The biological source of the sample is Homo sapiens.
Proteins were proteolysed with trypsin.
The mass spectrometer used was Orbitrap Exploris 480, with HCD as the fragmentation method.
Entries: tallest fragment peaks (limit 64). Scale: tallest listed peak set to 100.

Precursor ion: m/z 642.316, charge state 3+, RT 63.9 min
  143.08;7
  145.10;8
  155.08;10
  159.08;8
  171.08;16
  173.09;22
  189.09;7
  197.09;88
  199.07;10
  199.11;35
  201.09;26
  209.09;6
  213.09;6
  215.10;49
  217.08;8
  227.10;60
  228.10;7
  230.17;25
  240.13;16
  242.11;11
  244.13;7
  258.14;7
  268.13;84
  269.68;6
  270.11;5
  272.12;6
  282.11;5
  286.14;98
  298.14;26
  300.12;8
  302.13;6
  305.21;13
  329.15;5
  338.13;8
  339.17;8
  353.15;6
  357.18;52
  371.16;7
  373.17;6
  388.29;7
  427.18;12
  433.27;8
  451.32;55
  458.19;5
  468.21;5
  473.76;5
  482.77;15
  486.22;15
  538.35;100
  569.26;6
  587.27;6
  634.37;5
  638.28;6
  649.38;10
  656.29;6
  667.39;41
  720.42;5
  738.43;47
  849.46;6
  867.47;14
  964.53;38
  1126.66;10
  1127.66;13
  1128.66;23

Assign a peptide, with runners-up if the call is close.
(ac)-ATAAETSASEPEAESK(tmtpro)
Estimated confidence: confident, 99%
Competing matches: nothing close

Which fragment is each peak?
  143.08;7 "internal AA"
  145.10;8 "internal TA-CO"
  155.08;10 "internal TA-H2O"
  159.08;8 "internal SA"
  171.08;16 "internal TS-H2O"
  173.09;22 "internal TA"
  189.09;7 "internal TS"
  197.09;88 "b2-H2O"
  199.07;10 "internal SE-H2O"
  199.11;35 "internal EP-CO"
  201.09;26 "internal AE"
  209.09;6 "internal EP-H2O"
  213.09;6 "?"
  215.10;49 "b2"
  217.08;8 "internal SE"
  227.10;60 "internal EP"
  228.10;7 "?"
  230.17;25 "?"
  240.13;16 "?"
  242.11;11 "?"
  244.13;7 "internal TAA"
  258.14;7 "a3"
  268.13;84 "b3-H2O"
  269.68;6 "y2++"
  270.11;5 "?"
  272.12;6 "internal AAE"
  282.11;5 "?"
  286.14;98 "b3"
  298.14;26 "internal PEA"
  300.12;8 "?"
  302.13;6 "internal AET"
  305.21;13 "cleaved tag"
  329.15;5 "?"
  338.13;8 "?"
  339.17;8 "b4-H2O"
  353.15;6 "?"
  357.18;52 "b4"
  371.16;7 "?"
  373.17;6 "internal TAAE"
  388.29;7 "?"
  427.18;12 "internal EPEA"
  433.27;8 "?"
  451.32;55 "y1"
  458.19;5 "?"
  468.21;5 "b5-H2O"
  473.76;5 "y6-H2O++"
  482.77;15 "y6++"
  486.22;15 "b5"
  538.35;100 "y2"
  569.26;6 "b6-H2O"
  587.27;6 "b6"
  634.37;5 "?"
  638.28;6 "?"
  649.38;10 "y3-H2O"
  656.29;6 "b7-H2O"
  667.39;41 "y3"
  720.42;5 "y4-H2O"
  738.43;47 "y4"
  849.46;6 "y5-H2O"
  867.47;14 "y5"
  964.53;38 "y6"
  1126.66;10 "?"
  1127.66;13 "?"
  1128.66;23 "?"

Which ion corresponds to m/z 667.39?
m/z: 667.39 | Ion: y3 | Description: the last 3 residues (ESK), charge 1+

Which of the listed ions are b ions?
b2, b3, b4, b5 and b6.